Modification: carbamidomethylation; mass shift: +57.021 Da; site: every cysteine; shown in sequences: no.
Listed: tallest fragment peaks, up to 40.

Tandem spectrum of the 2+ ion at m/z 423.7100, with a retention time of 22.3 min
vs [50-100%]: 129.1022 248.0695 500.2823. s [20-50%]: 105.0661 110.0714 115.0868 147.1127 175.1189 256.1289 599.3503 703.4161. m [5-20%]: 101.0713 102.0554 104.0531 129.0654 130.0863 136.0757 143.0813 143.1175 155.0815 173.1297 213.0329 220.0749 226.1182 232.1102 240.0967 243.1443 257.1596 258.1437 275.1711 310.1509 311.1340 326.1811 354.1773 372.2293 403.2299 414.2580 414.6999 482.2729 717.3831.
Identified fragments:
mz,ion
101.0713,imm(Q)
129.1022,y1-18
130.0863,y1-17
147.1127,y1
220.0749,a2
226.1182,PGA internal
248.0695,b2
257.1596,y2-18
258.1437,y2-17
275.1711,y2
354.1773,PGAQ internal
403.2299,y4
500.2823,y5
599.3503,y6
Peptide: SCVPGAQK
Reliability: very strong, 99%
Modifications: only the fixed ones; Elemental formula: C34H59N11O12S; Calculated monoisotopic mass: 845.4065 Da; Intensity explained: 51%; Cleavages seen: 5 of 7; From protein: Lactotransferrin (Ltf, P08071); Position in protein: 174-181; Protein's organism: Mus musculus

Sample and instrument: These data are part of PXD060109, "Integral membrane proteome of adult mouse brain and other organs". In terms of species, the sample is from Mus musculus. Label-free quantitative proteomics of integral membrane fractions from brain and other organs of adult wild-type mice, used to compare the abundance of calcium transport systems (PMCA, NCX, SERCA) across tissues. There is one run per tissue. The sample: genotype: wild type; material: spleen; extract: integral membrane fraction (carbonate-extracted); time: adult. Enzyme used for proteolysis: trypsin.